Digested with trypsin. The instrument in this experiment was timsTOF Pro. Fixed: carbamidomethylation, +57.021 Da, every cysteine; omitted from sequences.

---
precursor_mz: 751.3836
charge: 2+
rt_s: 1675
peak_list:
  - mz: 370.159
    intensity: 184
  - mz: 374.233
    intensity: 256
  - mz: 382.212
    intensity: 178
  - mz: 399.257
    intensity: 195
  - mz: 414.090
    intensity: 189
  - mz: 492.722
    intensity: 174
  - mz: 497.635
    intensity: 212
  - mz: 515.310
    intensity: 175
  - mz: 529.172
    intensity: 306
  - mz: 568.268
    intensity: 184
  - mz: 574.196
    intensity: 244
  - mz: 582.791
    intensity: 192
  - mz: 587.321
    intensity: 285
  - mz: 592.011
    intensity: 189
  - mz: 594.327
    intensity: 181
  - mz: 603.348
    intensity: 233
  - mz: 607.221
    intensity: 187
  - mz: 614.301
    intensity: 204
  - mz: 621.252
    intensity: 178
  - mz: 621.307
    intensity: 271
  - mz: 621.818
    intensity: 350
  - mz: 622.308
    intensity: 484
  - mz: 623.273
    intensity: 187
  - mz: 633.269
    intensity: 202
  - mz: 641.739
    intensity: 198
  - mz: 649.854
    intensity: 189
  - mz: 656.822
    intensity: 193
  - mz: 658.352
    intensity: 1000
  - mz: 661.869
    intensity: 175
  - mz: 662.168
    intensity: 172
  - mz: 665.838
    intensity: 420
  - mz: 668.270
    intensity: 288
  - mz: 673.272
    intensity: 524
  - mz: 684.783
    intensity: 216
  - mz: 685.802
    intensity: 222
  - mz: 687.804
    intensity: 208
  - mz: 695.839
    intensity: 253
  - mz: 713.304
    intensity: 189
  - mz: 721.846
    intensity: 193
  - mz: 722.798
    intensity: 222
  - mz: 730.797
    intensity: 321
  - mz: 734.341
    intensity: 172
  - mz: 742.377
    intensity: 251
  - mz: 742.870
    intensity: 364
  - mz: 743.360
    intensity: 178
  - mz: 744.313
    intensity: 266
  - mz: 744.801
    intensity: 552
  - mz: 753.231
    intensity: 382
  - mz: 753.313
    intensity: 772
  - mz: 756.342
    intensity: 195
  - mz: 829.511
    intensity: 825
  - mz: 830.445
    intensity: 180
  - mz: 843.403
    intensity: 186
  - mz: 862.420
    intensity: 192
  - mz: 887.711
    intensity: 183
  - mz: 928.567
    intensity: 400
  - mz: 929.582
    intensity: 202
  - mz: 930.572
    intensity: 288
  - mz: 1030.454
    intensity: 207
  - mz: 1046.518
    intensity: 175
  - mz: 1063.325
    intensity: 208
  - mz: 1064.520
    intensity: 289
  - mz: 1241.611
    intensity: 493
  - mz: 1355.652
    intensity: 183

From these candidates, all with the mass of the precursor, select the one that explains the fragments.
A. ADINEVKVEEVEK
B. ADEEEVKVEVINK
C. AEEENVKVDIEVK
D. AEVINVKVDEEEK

Select B (ADEEEVKVEVINK). Matched b and y ions per candidate: 2 for A, 9 for B, 2 for C and 1 for D.

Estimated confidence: 95%
Ion assignments:
ion	m/z
y3	374.23
b5	574.20
b11^2+	621.31
y11-NH3^2+	649.85
y11^2+	658.35
b6	673.27
precursor-H2O^2+	742.38
precursor-NH3^2+	742.87
y7	829.51
y8	928.57
b11	1241.61
b12	1355.65